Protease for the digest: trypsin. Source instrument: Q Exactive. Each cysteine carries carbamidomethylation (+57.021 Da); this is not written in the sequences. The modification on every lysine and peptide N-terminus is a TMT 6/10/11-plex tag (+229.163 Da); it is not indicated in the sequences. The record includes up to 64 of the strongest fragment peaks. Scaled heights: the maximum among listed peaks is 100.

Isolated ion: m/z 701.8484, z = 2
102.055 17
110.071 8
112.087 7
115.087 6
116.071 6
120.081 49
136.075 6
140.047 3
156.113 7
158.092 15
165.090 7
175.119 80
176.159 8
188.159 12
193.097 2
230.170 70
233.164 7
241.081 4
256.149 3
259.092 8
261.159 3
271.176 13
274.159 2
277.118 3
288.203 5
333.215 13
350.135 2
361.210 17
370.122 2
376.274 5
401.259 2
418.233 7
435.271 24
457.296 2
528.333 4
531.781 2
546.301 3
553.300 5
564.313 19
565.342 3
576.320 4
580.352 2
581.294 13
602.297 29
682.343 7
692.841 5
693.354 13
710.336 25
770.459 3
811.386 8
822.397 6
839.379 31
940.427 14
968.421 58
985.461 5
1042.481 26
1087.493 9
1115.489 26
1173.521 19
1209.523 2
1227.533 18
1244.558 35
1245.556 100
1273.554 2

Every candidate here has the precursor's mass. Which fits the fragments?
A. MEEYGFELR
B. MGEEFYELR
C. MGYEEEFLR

C fits best. Matched b and y ion counts: 7 for A, 7 for B and 15 for C.

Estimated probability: 0.99
What each peak is: 102.055 Imm-E, 112.087 Imm-R-NH3, 120.081 Imm-F, 136.075 Imm-Y, 158.092 y1-NH3, 175.119 y1, 230.170 cleaved tag, 233.164 internal-FL-CO, 241.081 internal-EE-H2O, 259.092 internal-EE, 261.159 internal-FL, 271.176 y2-NH3, 277.118 internal-EF, 288.203 y2, 333.215 a1, 350.135 internal-GYE, 361.210 b1, 418.233 b2, 435.271 y3, 546.301 y4-H2O, 553.300 a3, 564.313 y4, 581.294 b3, 682.343 a4, 692.841 precursor-H2O(2+), 693.354 y5, 710.336 b4, 811.386 a5, 822.397 y6, 839.379 b5, 940.427 a6, 968.421 b6, 985.461 y7, 1042.481 y8, 1087.493 a7, 1115.489 b7